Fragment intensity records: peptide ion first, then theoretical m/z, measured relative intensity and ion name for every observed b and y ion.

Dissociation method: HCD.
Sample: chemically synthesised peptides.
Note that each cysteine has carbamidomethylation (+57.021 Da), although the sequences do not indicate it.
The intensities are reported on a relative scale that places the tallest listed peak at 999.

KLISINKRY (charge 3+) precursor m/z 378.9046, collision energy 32
182.081=20 "y1"
242.186=20 "b2"
290.664=40 "y4(2+)"
338.182=140 "y2"
347.206=50 "y5(2+)"
355.270=40 "b3"
390.722=240 "y6(2+)"
442.302=130 "b4"
447.264=130 "y7(2+)"
466.277=300 "y3"
503.806=60 "y8(2+)"
555.386=10 "b5"
580.320=729 "y4"
693.404=220 "y5"
780.436=999 "y6"
893.520=100 "y7"

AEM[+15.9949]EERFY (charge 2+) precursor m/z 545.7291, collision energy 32
201.087=450 "b2"
348.122=110 "b3"
445.689=140 "y6(2+)"
477.165=30 "b4"
485.251=559 "y3"
510.211=10 "y7(2+)"
606.208=20 "b5"
614.293=639 "y4"
743.336=999 "y5"
890.371=529 "y6"
1019.414=30 "y7"

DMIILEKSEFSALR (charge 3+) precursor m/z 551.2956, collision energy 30
175.119=110 "y1"
247.075=549 "b2"
288.203=20 "y2"
297.174=10 "y5(2+)"
359.240=20 "y3"
360.159=230 "b3"
446.272=160 "y4"
469.259=270 "y8(2+)"
473.243=40 "b4"
533.780=180 "y9(2+)"
590.322=629 "y10(2+)"
593.341=190 "y5"
646.864=999 "y11(2+)"
703.406=490 "y12(2+)"
722.383=110 "y6"
809.415=450 "y7"
937.510=160 "y8"
1059.539=20 "b9"
1066.553=150 "y9"
1179.637=60 "y10"

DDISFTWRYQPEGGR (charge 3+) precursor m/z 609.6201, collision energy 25
175.119=20 "y1"
231.061=100 "b2"
258.132=30 "y5(2+)"
289.162=20 "y3"
344.145=100 "b3"
431.177=60 "b4"
481.744=50 "y8(2+)"
515.257=170 "y5"
574.783=140 "y9(2+)"
625.307=280 "y10(2+)"
643.316=20 "y6"
698.841=370 "y11(2+)"
742.357=999 "y12(2+)"
798.900=120 "y13(2+)"
806.379=20 "y7"

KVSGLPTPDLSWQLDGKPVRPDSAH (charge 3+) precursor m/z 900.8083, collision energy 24
156.077=115 "y1"
228.171=77 "b2"
314.146=77 "y3"
485.308=461 "b5"
532.286=230 "y10(2+)"
683.409=38 "b7"
878.448=307 "y8"
903.468=77 "y16(2+)"
1009.508=154 "y18(2+)"
1063.564=77 "y10"
1108.558=999 "y20(2+)"
1194.140=77 "b22(2+)"
1237.127=230 "y23(2+)"
1273.174=77 "b24(2+)"
1286.661=77 "y24(2+)"